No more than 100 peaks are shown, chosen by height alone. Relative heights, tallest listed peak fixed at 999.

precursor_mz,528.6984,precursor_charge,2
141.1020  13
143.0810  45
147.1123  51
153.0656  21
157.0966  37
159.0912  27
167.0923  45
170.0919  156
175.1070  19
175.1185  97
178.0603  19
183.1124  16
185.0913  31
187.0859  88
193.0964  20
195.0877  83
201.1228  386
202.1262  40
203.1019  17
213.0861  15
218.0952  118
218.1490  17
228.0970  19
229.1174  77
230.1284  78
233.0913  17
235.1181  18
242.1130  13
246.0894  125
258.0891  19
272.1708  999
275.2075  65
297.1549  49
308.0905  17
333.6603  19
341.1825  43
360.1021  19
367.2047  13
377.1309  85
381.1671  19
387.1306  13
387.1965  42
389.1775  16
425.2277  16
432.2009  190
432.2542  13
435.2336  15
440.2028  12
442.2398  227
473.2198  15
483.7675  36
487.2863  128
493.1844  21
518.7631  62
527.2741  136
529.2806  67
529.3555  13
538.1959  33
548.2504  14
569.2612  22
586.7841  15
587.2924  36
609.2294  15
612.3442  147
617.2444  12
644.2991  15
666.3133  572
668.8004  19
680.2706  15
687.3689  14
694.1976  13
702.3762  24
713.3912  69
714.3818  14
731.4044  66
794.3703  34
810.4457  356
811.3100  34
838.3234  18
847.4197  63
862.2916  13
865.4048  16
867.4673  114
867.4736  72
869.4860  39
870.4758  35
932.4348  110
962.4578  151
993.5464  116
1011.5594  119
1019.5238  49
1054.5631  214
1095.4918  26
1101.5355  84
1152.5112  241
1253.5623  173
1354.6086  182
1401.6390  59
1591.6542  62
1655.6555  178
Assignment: NMMAAC(+47.98)DPR
Confidence in the match: very likely, 90%
Competing matches: nothing close
PTMs: trioxidation on C6
Formula: C38H65N13O16S3
Mass error: -1.1 ppm
Explained intensity: 20%
Backbone bonds with an ion: 7 of 8
Measured neutral mass: 1055.382 Da
Residues the ladder does not order: N1-M2
Explained peaks:
272.1708 y2
246.0894 b2
218.0952 a2
175.1185 y1
377.1309 b3
387.1965 y3
811.3100 y7
538.1959 y4
360.1021 b3-NH3
609.2294 y5
680.2706 y6

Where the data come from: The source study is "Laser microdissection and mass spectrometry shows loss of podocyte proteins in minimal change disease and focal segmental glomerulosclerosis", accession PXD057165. Organism of origin: Homo sapiens. Experimental condition: material: kidney glomeruli (laser-microdissected, FFPE biopsy); clinical group: control (time zero kidney transplant). Digestion of the proteins employed trypsin. Run on Q Exactive.